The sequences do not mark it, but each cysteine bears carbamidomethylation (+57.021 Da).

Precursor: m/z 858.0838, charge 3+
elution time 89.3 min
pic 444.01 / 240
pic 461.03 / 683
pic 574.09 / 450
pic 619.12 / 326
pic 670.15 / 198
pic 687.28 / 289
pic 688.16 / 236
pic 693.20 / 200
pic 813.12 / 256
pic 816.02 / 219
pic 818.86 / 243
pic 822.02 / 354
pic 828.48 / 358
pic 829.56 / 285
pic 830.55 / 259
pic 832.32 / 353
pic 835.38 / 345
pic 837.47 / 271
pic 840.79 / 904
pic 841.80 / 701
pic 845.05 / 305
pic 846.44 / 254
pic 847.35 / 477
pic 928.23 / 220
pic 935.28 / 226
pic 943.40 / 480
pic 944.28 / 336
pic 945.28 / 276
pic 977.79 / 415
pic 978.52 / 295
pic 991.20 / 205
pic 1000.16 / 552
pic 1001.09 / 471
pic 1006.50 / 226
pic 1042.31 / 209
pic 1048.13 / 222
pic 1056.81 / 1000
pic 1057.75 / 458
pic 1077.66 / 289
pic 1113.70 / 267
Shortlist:
1. IDDHMACAVAGIMSDANILINTAR (fairly confident)
Chemical formula: C106H178N32O36S3
Mass error: +2.0 ppm
Share of listed intensity explained: 30%
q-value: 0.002
Residues the ladder does not order: I1-M13, S14-I18, T22-R24
What each peak is: y4-NH3 (444.01), y4 (461.03), y5 (574.09), y6-NH3 (670.15), y6 (687.28), b13++ (693.20), b18++ (943.40), b19++ (1000.16), b20++ (1056.81), b21++ (1113.70)

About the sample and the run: Proteins were digested with trypsin. The fragments were produced by CID. Fragment tolerance: 0.5 m/z.